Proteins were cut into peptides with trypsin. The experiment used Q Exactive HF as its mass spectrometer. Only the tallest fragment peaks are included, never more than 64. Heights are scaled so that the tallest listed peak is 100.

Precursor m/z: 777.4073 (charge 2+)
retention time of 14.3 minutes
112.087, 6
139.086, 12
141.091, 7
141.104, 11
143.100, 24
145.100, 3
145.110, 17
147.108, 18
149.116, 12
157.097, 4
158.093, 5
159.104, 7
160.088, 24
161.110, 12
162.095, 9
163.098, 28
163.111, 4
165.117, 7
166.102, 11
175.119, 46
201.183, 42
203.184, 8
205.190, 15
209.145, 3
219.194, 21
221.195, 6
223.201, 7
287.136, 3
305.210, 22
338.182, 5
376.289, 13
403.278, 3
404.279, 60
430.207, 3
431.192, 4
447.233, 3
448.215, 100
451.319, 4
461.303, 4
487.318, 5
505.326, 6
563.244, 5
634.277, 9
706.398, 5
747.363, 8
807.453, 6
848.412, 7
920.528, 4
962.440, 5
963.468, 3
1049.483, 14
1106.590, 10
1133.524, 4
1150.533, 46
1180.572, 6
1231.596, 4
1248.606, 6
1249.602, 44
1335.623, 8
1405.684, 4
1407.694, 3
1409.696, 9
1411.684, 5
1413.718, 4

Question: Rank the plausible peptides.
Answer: {"(itraq8)-VTSNTLADGSER": "high, 99%"}

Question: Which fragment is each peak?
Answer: 175.119 [y1], 448.215 [y4], 563.244 [y5], 634.277 [y6], 747.363 [y7], 848.412 [y8], 962.440 [y9], 1049.483 [y10], 1150.533 [y11], 404.279 [b1], 505.326 [b2], 706.398 [b4], 807.453 [b5], 920.528 [b6], 1106.590 [b8], 158.093 [y1-NH3], 287.136 [y2-NH3], 430.207 [y4-H2O], 431.192 [y4-NH3], 1133.524 [y11-NH3], 487.318 [b2-H2O], 376.289 [a1], 112.087 [Imm-R-NH3], 305.210 [intact tag]

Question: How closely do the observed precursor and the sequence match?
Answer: From the calculated m/z, 777.4073, an error of +0.1 ppm follows.